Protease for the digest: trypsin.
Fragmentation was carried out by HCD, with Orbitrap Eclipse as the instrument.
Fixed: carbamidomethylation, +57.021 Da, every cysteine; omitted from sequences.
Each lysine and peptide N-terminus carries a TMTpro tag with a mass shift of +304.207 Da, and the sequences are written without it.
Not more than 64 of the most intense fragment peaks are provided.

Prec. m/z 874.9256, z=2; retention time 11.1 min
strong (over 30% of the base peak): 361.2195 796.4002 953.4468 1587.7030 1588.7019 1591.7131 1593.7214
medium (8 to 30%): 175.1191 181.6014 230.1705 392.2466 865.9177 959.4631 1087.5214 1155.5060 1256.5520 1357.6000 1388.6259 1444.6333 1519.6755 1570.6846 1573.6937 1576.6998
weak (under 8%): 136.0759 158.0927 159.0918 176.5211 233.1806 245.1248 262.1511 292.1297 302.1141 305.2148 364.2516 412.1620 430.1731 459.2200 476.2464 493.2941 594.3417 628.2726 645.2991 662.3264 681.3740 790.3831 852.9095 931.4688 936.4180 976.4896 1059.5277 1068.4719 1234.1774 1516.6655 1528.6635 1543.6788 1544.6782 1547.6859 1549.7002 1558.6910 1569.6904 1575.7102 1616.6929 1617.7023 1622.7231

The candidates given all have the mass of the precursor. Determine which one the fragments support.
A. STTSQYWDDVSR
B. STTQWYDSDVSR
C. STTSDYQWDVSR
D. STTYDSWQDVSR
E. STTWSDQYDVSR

The peptide is STTSDYQWDVSR (C). Matched b and y fragment ions: 13 for A, 11 for B, 19 for C, 13 for D and 11 for E.

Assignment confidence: 99%
Ions assigned:
mz,ion
175.12,y1+
262.15,y2+
361.22,y3+
476.25,y4+
662.33,y5+
790.38,y6+
953.45,y7+
1068.47,y8+
1155.51,y9+
1256.55,y10+
1357.60,y11+
392.25,b1+
493.29,b2+
594.34,b3+
681.37,b4+
796.40,b5+
959.46,b6+
1087.52,b7+
1388.63,b9+
158.09,y1-NH3+
245.12,y2-NH3+
459.22,y4-NH3+
645.30,y5-NH3+
936.42,y7-NH3+
364.25,a1+
931.47,a6+
1059.53,a7+
865.92,parent-H2O++
292.13,int YQ
302.11,int WD
430.17,int QWD
136.08,Y immonium
159.09,W immonium
305.21,whole tag